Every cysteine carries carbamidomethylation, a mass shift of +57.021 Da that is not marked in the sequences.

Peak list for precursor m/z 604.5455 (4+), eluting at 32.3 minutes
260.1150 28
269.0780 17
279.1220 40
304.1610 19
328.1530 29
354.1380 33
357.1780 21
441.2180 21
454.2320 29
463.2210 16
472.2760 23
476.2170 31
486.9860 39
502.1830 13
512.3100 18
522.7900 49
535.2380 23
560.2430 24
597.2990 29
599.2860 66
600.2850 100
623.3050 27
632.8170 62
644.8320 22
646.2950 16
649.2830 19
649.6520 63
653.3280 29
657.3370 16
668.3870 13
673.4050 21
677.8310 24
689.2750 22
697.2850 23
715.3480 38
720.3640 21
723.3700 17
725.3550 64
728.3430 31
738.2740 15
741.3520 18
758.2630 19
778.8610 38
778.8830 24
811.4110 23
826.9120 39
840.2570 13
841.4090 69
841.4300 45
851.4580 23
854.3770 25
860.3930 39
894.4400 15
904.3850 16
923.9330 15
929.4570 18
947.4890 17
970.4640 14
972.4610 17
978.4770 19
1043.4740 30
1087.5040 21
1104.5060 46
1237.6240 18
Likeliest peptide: QLTEPSGNRLDAYEIEASHER (0.90)
Elemental formula: C101H159N31O38
Share of listed intensity explained: 30%
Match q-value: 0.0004
Organism: Chlamydomonas reinhardtii
Order taken from the database: Q1-L2, T3-E4, S6-Y13, I15-E16, A17-S18, E20-R21
Explained peaks:
260.1150 28 unknown
269.0780 17 unknown
279.1220 40 unknown
304.1610 19 y2
328.1530 29 unknown
354.1380 33 int(SHE)
357.1780 21 unknown
441.2180 21 y3
454.2320 29 b4-H2O
463.2210 16 unknown
472.2760 23 unknown
476.2170 31 unknown
486.9860 39 unknown
502.1830 13 unknown
512.3100 18 unknown
522.7900 49 unknown
535.2380 23 int(YEIE)
560.2430 24 unknown
597.2990 29 b11-H2O 2+
599.2860 66 y5
600.2850 100 precursor-NH3 4+
623.3050 27 unknown
632.8170 62 b12-H2O 2+
644.8320 22 unknown
646.2950 16 unknown
649.2830 19 unknown
649.6520 63 unknown
653.3280 29 unknown
657.3370 16 unknown
668.3870 13 unknown
673.4050 21 unknown
677.8310 24 unknown
689.2750 22 unknown
697.2850 23 unknown
715.3480 38 unknown
720.3640 21 unknown
723.3700 17 unknown
725.3550 64 unknown
728.3430 31 unknown
738.2740 15 unknown
741.3520 18 unknown
758.2630 19 unknown
778.8610 38 b14-H2O 2+
778.8830 24 unknown
811.4110 23 unknown
826.9120 39 unknown
840.2570 13 unknown
841.4090 69 y7
841.4300 45 unknown
851.4580 23 unknown
854.3770 25 unknown
860.3930 39 unknown
894.4400 15 unknown
904.3850 16 unknown
923.9330 15 y16 2+
929.4570 18 unknown
947.4890 17 unknown
970.4640 14 y8
972.4610 17 y17 2+
978.4770 19 unknown
1043.4740 30 unknown
1087.5040 21 y19 2+
1104.5060 46 unknown
1237.6240 18 unknown

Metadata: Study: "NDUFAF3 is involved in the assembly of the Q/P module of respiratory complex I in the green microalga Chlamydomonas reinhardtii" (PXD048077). Organism of origin: Chlamydomonas reinhardtii. Sample conditions: material: purified mitochondria; extract: immunoprecipitation eluate. Cleaved with trypsin. Spectra were acquired on Q Exactive.